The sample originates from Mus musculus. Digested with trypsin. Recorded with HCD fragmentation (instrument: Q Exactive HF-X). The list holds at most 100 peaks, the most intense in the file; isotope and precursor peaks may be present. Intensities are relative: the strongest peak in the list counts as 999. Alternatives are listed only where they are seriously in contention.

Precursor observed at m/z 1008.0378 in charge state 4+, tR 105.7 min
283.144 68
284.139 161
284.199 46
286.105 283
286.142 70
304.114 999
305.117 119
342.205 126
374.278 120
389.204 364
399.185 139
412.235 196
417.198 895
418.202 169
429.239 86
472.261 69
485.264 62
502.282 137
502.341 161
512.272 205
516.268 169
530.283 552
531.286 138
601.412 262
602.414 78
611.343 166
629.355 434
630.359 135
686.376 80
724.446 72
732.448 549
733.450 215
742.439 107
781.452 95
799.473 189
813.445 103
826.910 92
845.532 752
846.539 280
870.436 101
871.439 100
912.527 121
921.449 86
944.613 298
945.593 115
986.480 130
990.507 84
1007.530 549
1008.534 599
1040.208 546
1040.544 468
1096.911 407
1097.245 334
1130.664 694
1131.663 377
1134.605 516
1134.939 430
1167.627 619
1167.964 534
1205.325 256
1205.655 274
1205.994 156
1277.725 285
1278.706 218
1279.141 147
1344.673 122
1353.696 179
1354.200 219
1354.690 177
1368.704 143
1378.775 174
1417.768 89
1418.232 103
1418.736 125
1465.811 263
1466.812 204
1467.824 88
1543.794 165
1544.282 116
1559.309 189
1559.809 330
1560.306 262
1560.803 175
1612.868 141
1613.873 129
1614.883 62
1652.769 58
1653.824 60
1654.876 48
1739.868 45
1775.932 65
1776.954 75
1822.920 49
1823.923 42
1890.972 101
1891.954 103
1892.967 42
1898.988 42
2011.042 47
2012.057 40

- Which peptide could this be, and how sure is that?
  TSDLIVLGLPWKTTEQDLKDYFSTFGEVLMVQVKK (confidence 0.99)

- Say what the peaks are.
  [(374.278, "y3"), (502.341, "y4"), (601.412, "y5"), (732.448, "y6"), (845.532, "y7"), (944.613, "y8"), (1130.664, "y10"), (1277.725, "y11"), (1378.775, "y12"), (1465.811, "y13"), (1612.868, "y14"), (1775.932, "y15"), (1890.972, "y16"), (1353.696, "y23++"), (1559.309, "y26++"), (304.114, "b3"), (417.198, "b4"), (530.283, "b5"), (629.355, "b6"), (742.439, "b7"), (799.473, "b8"), (912.527, "b9"), (2011.042, "b18"), (1344.673, "y23-H2O++"), (286.105, "b3-H2O"), (399.185, "b4-H2O"), (512.272, "b5-H2O"), (611.343, "b6-H2O"), (781.452, "b8-H2O"), (389.204, "a4"), (284.139, "internal PW"), (284.199, "internal LGL"), (286.142, "internal GEV"), (342.205, "internal DLI"), (412.235, "internal PWK"), (472.261, "internal LMVQ"), (305.117, "b3 isotope"), (418.202, "b4 isotope"), (531.286, "b5 isotope"), (602.414, "y5 isotope"), (630.359, "b6 isotope"), (733.450, "y6 isotope"), (846.539, "y7 isotope"), (1131.663, "y10 isotope"), (1354.200, "y23++ isotope"), (1466.812, "y13 isotope"), (1467.824, "y13 2nd isotope"), (1559.809, "y26++ isotope"), (1560.306, "y26++ 2nd isotope"), (1560.803, "y26++ 3rd isotope"), (1613.873, "y14 isotope"), (1614.883, "y14 2nd isotope"), (2012.057, "b18 isotope")]

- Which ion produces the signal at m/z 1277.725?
  m/z 1277.725: y11, the last 11 residues (FGEVLMVQVKK), charge 1+.

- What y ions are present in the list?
  y3, y4, y5, y6, y7, y8, y10, y11, y12, y13, y14, y15, y16, y23 and y26.